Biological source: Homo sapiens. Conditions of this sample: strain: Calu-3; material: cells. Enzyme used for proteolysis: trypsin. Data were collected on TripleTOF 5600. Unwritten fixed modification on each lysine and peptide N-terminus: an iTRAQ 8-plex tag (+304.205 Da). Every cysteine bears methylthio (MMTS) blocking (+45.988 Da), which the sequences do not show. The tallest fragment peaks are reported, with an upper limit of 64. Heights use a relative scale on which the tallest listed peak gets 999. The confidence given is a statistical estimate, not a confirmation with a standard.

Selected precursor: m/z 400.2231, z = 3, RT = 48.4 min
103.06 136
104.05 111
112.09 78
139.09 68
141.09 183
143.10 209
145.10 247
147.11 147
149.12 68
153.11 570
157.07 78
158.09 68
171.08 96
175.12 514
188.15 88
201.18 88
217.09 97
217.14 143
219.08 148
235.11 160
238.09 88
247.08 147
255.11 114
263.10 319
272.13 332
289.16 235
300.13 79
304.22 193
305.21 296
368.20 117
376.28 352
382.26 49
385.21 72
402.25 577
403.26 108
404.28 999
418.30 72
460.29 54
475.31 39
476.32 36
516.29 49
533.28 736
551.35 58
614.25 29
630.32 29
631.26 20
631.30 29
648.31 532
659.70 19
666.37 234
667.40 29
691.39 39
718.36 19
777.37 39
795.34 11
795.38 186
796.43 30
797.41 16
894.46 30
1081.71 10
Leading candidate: VFDMLNR
P(correct): 0.99
Alternatives: n/a
Theoretical neutral mass: 1197.6483 Da
Residues the ladder does not order: none
Fragment matches: 104.05 -> Imm-M, 112.09 -> Imm-R-NH3, 158.09 -> y1-NH3, 175.12 -> y1, 235.11 -> int. FD-CO, 263.10 -> int. FD, 272.13 -> y2-NH3, 289.16 -> y2, 305.21 -> whole tag, 376.28 -> a1, 402.25 -> y3, 404.28 -> b1, 533.28 -> y4, 551.35 -> b2, 648.31 -> y5, 666.37 -> b3, 777.37 -> y6-H2O, 795.38 -> y6, 797.41 -> b4